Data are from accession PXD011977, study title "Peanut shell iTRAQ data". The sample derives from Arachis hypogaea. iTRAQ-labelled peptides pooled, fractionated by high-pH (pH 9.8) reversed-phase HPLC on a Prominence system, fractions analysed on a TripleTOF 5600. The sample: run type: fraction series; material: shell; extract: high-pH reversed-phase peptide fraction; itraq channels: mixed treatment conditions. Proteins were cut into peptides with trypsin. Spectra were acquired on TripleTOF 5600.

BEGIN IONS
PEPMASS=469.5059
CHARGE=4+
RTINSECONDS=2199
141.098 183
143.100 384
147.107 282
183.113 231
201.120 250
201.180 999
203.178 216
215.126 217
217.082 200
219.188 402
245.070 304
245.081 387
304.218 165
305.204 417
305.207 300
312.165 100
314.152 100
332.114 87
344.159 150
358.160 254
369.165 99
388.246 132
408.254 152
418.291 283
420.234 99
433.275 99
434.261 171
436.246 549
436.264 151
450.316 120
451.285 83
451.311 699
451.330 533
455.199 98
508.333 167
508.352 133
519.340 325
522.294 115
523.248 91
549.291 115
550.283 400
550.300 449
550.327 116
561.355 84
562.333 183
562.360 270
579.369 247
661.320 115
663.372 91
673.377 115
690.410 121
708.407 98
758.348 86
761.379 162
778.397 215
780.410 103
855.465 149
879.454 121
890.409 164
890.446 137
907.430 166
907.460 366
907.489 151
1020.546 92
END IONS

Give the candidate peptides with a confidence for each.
{"[iTRAQ8plex]-MNLDELFEQK[iTRAQ8plex]": 0.99}

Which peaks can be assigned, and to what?
451.311 [y1], 436.246 [b1], 550.300 [b2], 305.207 [intact tag], 579.369 [y2], 778.397 [b4], 562.333 [y2-NH3], 907.430 [b5], 890.409 [b5-NH3], 761.379 [b4-NH3], 408.254 [a1], 855.465 [y4], 690.410 [y3-H2O], 522.294 [a2], 708.407 [y3], 663.372 [b3], 561.355 [y2-H2O]

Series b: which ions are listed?
b1, b2, b3, b4 and b5.

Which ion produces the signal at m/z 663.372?
The m/z 663.372 peak is b3, meaning the first 3 residues (MNL), charge 1+.

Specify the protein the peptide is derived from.
Band 7 domain-containing protein (Ahy_A05g023870, A0A445D4Q6), residues 114 to 123.